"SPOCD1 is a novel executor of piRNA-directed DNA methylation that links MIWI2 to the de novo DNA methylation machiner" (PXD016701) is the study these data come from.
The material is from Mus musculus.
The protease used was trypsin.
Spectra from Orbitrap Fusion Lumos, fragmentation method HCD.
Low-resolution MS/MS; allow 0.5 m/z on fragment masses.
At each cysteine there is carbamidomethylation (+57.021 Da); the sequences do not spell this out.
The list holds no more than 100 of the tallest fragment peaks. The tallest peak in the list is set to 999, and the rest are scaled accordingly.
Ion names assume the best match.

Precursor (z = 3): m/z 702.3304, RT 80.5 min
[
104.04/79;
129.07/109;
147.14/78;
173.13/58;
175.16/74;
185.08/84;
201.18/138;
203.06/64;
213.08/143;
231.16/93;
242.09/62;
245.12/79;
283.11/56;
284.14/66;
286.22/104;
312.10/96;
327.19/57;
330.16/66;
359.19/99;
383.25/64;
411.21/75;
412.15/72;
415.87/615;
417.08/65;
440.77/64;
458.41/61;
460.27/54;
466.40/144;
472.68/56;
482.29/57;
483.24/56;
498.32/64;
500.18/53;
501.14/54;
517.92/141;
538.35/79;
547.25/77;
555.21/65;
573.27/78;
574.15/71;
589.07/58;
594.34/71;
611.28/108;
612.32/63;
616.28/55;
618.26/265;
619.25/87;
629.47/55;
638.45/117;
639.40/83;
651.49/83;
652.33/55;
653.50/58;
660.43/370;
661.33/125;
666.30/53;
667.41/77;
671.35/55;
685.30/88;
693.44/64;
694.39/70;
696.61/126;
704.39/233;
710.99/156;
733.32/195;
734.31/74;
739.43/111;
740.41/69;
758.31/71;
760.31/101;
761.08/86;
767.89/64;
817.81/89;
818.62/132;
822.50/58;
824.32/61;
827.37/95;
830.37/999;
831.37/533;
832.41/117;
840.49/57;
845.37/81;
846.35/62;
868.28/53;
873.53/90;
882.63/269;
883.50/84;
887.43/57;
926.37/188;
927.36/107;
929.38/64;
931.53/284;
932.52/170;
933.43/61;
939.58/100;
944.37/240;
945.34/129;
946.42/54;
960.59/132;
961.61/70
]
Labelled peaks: {"175.16": "y1", "359.19": "y3", "460.27": "y4", "547.25": "y5", "618.26": "y6", "733.32": "y7", "830.37": "y8", "415.87": "y8++", "931.53": "y9", "466.40": "y9++", "201.18": "b2", "611.28": "b5", "758.31": "b6", "845.37": "b7", "944.37": "b8", "538.35": "b9++", "638.45": "b11++", "245.12": "y2-NH3", "827.37": "b7-H2O", "926.37": "b8-H2O", "173.13": "a2", "286.22": "a3", "696.61": "prec-H2O+++", "104.04": "imm(M)", "619.25": "y6 isotope", "734.31": "y7 isotope", "831.37": "y8 isotope", "927.36": "b8-H2O isotope", "932.52": "y9 isotope", "945.34": "b8 isotope"}
Interpretation: AEIHCFSVMVTPDASTPSR, confident, 99%
Source protein: tRNA (34-2'-O)-methyltransferase regulator WDR6 (Wdr6, Q99ME2); Location: 809-827; Protein's organism: Mus musculus; Order not shown by the fragments: A1-E2, I3-C5, P17-S18